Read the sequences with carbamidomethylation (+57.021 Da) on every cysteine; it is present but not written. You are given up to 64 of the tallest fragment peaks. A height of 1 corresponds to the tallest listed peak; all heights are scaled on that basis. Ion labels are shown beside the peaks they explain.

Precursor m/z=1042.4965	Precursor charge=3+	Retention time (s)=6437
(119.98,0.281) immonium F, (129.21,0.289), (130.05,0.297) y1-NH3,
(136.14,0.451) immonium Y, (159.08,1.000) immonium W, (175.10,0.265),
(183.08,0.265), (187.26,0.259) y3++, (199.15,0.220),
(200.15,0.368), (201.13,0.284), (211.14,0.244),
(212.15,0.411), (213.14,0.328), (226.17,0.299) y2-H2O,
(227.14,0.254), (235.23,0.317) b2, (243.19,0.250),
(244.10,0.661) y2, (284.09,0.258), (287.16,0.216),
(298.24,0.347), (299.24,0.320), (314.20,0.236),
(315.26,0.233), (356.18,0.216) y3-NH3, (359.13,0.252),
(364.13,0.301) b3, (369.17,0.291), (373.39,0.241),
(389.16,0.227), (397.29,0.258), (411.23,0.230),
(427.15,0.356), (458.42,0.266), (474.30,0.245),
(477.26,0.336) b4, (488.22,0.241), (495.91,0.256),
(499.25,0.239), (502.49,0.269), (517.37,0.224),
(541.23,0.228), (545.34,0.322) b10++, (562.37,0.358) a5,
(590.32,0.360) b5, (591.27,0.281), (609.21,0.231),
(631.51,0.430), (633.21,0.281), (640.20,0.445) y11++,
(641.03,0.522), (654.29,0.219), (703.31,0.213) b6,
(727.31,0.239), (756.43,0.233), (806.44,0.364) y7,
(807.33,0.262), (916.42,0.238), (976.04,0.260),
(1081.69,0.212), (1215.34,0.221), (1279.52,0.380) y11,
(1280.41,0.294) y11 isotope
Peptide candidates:
* YAELLLSELGQGTADWVPNFDGTM(ox)QEPK: 0.90
Mass error: -0.7 ppm
Matched intensity: 37%
Bond coverage: 10 of 27
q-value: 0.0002
Neutral mass: 3124.468 Da
Stretches of unproven order: Y1-A2, S7-G10, Q11-V17, P18-D21, G22-Q25, P27-K28

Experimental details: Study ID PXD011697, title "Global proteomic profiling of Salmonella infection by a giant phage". The sample was prepared from Salmonella phage SPN3US. Conditions of this sample: material: cells; medium: M9CA medium with glucose. Digestion enzyme: trypsin. Measured on Orbitrap Fusion Lumos. Fragment m/z values are accurate only to about 0.5.